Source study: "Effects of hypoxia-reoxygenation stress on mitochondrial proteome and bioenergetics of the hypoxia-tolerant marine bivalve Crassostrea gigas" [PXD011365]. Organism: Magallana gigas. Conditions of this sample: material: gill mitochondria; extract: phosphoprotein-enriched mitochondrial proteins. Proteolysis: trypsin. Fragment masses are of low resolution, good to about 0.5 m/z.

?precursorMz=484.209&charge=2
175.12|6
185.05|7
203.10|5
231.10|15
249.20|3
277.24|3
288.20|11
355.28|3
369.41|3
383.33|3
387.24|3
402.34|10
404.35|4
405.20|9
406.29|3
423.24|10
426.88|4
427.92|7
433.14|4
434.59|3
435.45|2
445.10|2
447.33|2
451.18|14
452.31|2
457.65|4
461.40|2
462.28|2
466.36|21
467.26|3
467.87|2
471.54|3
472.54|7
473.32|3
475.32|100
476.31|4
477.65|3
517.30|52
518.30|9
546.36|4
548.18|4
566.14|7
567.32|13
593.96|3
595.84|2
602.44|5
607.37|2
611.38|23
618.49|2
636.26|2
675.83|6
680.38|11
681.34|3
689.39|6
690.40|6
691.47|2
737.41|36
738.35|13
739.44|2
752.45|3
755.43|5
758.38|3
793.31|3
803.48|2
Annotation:
- 175.12: y1
- 402.34: y3
- 517.30: y4
- 680.38: y5
- 737.41: y6
- 231.10: b2
- 451.18: b4
- 566.14: b5
- 793.31: b7
- 433.14: b4-18
- 548.18: b5-18
- 203.10: a2
- 288.20: y2 or b3
- 475.32: precursor-18(2+)
- 452.31: b4 iso1
- 518.30: y4 iso1
- 681.34: y5 iso1
- 738.35: y6 iso1
Assignment: DDGYDNIR (firm, 99%)
Elemental formula: C39H58N12O17; Intensity explained: 58%; Bonds covered: 5 of 7; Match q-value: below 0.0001; Precursor neutral mass: 966.403 Da